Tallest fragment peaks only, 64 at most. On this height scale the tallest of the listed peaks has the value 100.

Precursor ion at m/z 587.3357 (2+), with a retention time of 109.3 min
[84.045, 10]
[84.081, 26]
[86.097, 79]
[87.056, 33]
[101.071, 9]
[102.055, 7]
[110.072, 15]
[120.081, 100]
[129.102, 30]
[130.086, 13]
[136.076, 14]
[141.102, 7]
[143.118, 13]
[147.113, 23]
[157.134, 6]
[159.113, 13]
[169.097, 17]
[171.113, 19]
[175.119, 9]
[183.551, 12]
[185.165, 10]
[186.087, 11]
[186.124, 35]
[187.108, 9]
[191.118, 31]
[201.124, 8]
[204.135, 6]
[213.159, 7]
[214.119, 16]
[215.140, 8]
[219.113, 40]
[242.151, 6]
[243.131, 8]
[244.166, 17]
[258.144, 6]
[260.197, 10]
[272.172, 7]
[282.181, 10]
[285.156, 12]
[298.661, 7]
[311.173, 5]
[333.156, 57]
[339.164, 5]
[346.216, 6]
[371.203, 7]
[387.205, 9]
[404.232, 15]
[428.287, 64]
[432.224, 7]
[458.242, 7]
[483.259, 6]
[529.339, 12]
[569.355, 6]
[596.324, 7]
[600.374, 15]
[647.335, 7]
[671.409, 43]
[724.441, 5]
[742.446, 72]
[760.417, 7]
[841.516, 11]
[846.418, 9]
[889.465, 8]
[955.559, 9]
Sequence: FANVAAATPAIK (confidence 0.99)
Chemical formula: C54H88N14O15; Calculated monoisotopic mass: 1172.6554 Da; Error: +1.3 ppm; Intensity explained: 75%; Bonds covered: 9 of 11; Organism: Homo sapiens; Neutral mass: 1172.657 Da; Stretches of unproven order: F1-A2, P9-A10
Matched peaks:
84.08 → imm(K-NH3)
86.10 → imm(L/I)
87.06 → imm(N)
120.08 → imm(F)
129.10 → y1-H2O
130.09 → y1-NH3
141.10 → int. PA-CO
143.12 → int. VA-CO
147.11 → y1
169.10 → int. PA
171.11 → int. VA
186.09 → int. AN
186.12 → int. NV-CO
191.12 → a2
214.12 → int. NV
219.11 → b2
242.15 → int. VAA
260.20 → y2
282.18 → int. PAI
285.16 → int. ANV
333.16 → b3
404.23 → a4
428.29 → y4
432.22 → b4
529.34 → y5
600.37 → y6
671.41 → y7
724.44 → y8-H2O
742.45 → y8
841.52 → y9
955.56 → y10

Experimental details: The sample was sourced from Homo sapiens. Sample details: material: high-grade serous ovarian tumour tissue; clinical group: high-grade serous ovarian cancer. Spectra were acquired by HCD fragmentation.